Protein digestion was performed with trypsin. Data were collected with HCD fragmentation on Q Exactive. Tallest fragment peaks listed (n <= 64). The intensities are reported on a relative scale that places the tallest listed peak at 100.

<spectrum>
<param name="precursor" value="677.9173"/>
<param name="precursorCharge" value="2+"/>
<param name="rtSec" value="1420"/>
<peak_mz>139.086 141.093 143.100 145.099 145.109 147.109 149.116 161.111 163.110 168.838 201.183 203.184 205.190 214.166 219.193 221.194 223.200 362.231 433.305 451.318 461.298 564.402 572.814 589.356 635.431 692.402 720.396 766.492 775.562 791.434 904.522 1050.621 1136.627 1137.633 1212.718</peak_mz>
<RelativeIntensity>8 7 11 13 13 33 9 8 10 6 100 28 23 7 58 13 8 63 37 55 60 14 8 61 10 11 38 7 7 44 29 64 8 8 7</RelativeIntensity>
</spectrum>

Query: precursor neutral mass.
From (m/z − 1.00728) × 2 we get 1353.820 Da.

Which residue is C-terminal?
Lysine, symbol K.

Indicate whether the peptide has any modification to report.
Yes, the peptide has an iTRAQ 8-plex tag on the N-terminus and an iTRAQ 8-plex tag on K7.

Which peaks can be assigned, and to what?
451.318	y1
564.402	y2
635.431	y3
766.492	y4
362.231	b1
461.298	b2
589.356	b3
720.396	b4
791.434	b5
904.522	b6
433.305	a2
692.402	a4

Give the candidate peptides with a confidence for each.
(itraq8)-GVQMAIK(itraq8) (confidence 99%)

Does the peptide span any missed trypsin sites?
No missed cleavages.

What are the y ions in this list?
y1, y2, y3 and y4.